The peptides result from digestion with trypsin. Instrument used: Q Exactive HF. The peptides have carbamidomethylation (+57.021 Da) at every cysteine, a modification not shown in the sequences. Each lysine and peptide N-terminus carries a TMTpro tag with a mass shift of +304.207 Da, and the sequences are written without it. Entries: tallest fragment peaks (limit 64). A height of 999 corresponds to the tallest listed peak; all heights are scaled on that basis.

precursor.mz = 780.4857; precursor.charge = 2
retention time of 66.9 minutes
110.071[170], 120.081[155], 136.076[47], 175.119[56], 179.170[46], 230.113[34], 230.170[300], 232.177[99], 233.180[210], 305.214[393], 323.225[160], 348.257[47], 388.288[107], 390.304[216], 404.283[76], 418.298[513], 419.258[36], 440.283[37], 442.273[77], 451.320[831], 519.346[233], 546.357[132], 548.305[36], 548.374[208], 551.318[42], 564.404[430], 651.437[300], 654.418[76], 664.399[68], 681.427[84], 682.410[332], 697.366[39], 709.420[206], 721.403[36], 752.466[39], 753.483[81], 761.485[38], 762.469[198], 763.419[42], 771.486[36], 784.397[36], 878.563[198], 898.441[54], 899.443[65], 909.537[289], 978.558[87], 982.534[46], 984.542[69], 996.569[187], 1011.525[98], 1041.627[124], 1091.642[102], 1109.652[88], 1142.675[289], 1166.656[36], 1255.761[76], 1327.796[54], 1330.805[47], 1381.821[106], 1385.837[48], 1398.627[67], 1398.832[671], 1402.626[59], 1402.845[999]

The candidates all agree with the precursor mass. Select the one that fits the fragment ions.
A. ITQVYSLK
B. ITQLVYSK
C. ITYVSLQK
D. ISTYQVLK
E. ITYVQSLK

E, ITYVQSLK. b and y ions matched to peaks: 10 for A, 6 for B, 8 for C, 6 for D and 12 for E.

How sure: almost certain
Ion assignments: y1 451.32; y2 564.40; y3 651.44; y5 878.56; y6 1041.63; y7 1142.68; b1 418.30; b2 519.35; b3 682.41; b5 909.54; b6 996.57; b7 1109.65; y4-H2O 761.49; y4-NH3 762.47; b3-H2O 664.40; b6-H2O 978.56; b7-H2O 1091.64; a1 390.30; a3 654.42; parent-H2O^2 771.49; Y immonium 136.08; intact tag 305.21